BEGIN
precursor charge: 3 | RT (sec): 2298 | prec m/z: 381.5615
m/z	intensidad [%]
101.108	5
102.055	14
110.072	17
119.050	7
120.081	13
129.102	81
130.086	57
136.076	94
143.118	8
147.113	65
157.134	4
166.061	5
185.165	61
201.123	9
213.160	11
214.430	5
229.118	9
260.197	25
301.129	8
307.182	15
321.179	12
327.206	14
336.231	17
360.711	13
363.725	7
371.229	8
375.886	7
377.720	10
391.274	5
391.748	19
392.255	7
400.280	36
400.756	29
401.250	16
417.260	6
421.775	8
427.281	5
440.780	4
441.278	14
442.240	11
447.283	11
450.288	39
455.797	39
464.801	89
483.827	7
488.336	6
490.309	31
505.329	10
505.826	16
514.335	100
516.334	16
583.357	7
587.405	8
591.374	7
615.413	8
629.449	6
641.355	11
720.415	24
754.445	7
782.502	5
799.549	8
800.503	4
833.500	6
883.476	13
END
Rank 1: YHRALLELK, 99%
Modified residues: none
Formula: C53H87N15O13
Theoretical neutral mass: 1141.6608 Da
Error: +1.7 ppm
Matched intensity: 41%
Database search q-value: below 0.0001
Protein's organism: Mus musculus
Neutral mass: 1141.663 Da
Interpreted peaks: 147.113 -> y1 | 260.197 -> y2 | 615.413 -> y5 | 421.775 -> y7²⁺ | 490.309 -> y8²⁺ | 327.206 -> y8³⁺ | 301.129 -> b2 | 229.118 -> b3²⁺ | 641.355 -> b5 | 321.179 -> b5²⁺ | 754.445 -> b6 | 377.720 -> b6²⁺ | 883.476 -> b7 | 442.240 -> b7²⁺ | 129.102 -> y1-H2O | 130.086 -> y1-NH3 | 371.229 -> y3-H2O | 375.886 -> precursor-NH3³⁺ | 101.108 -> imm. K | 102.055 -> imm. E | 110.072 -> imm. H | 136.076 -> imm. Y

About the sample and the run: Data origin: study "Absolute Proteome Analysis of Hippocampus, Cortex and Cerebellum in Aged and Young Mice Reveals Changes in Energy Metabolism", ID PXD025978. Species: Mus musculus. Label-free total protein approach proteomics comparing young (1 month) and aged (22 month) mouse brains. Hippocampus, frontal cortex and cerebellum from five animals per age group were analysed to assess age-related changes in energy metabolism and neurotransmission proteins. Conditions of this sample: strain: C57BL/10J; extract: SDS lysate, MED FASP LysC and trypsin digest. Protease: trypsin. Fragmentation by HCD; spectra measured on Q Exactive HF.